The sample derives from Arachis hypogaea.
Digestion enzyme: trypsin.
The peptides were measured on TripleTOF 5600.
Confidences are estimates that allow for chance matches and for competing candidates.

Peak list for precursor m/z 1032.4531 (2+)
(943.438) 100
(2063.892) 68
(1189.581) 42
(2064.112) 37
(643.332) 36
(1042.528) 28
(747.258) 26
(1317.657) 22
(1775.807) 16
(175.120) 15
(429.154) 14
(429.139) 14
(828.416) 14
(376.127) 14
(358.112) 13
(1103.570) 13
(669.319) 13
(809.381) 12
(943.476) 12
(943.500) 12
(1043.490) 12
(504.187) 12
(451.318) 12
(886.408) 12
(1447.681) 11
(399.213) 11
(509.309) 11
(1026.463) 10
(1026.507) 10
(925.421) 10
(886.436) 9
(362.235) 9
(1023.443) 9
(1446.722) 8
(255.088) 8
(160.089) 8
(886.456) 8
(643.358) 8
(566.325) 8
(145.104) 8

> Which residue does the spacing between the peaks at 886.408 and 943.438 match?
gap=57.030; residue=glycine (G); residue mass=57.021

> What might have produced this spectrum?
[Acetyl]-MDSAGNEQFVGGGEPFSHR
Posterior probability: 99%
Close rivals: none in contention

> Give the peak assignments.
mz,ion
175.120,y1
399.213,y3
643.332,y5
886.408,y8
943.438,y9
1189.581,y11
1317.657,y12
809.381,y15(2+)
1775.807,y17
747.258,b7
925.421,y9-H2O
358.112,b3-H2O
429.139,b4-H2O
1023.443,prec-H2O(2+)
2063.892,prec

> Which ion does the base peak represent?
m/z 943.438 represents y9, namely the last 9 residues (GGGEPFSHR), charge 1+.

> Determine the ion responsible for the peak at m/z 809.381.
The ion at m/z 809.381 is y15(2+), corresponding to the last 15 residues (GNEQFVGGGEPFSHR), charge 2+.

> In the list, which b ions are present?
b7.